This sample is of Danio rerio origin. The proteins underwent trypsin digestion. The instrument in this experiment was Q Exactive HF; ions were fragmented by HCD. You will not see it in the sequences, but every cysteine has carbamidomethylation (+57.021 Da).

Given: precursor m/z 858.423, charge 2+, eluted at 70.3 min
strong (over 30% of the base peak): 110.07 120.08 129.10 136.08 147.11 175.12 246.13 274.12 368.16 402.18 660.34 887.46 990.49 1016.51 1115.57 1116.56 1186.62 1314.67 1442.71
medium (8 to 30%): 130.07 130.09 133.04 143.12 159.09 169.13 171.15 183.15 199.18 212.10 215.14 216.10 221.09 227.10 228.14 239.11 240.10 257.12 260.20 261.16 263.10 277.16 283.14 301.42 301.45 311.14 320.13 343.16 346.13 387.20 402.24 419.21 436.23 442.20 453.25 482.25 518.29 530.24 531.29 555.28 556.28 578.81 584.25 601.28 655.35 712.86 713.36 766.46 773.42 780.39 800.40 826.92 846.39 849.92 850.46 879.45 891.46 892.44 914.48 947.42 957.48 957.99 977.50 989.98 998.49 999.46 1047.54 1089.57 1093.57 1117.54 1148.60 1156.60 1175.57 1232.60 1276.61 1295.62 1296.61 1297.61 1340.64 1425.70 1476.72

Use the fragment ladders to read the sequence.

The precursor at m/z 858.423 with charge 2+ has a neutral mass of 1714.831 Da.

Reading from the C-terminal end, the y series starts at water plus a proton (19.018):
y1 175.12: +156.10 = R
y3 402.24: +227.12 = possibly A + R, or L/I + N, or Q + V (order not shown)
y4 531.29: +129.05 = E
y5 660.34: +129.05 = E
y6 773.42: +113.08 = L/I
y7 887.46: +114.04 = N
y8 1016.51: +129.05 = E
y9 1115.57: +99.06 = V
y10 1186.62: +71.05 = A
y11 1314.67: +128.05 = Q
Gap between the last y ion and the whole peptide (MH+): 401.17 = residues not identified by this step

b series, read from the N-terminus, starting from a proton (1.007):
b2 274.12: +273.11 = possibly C(+57.02) + L/I, or S + W (order not shown)
b3 402.18: +128.06 = Q
b4 530.24: +128.06 = Q
b5 601.28: +71.04 = A

Combined: [273.11]QQAVENLEE[227.12]R. These steps give only the mass of each gap. Read L as L or I.

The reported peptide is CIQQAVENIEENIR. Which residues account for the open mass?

273.11 Da is C[Carbamidomethyl]I, whose residues add up to 273.115.
227.12 Da is NI, whose residues add up to 227.127.
The whole peptide comes to 1714.831 Da, against 1714.831 measured.

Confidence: 0.99
Explained peaks: [(133.04, "a1"), (175.12, "y1"), (246.13, "a2"), (274.12, "b2"), (343.16, "int. VEN"), (402.18, "b3"), (402.24, "y3"), (530.24, "b4"), (531.29, "y4"), (584.25, "b5-NH3"), (601.28, "b5"), (660.34, "y5"), (712.86, "y12-H2O²⁺"), (713.36, "y12-NH3²⁺"), (773.42, "y6"), (887.46, "y7"), (998.49, "y8-H2O"), (1016.51, "y8"), (1115.57, "y9"), (1186.62, "y10"), (1314.67, "y11"), (1425.70, "y12-NH3")]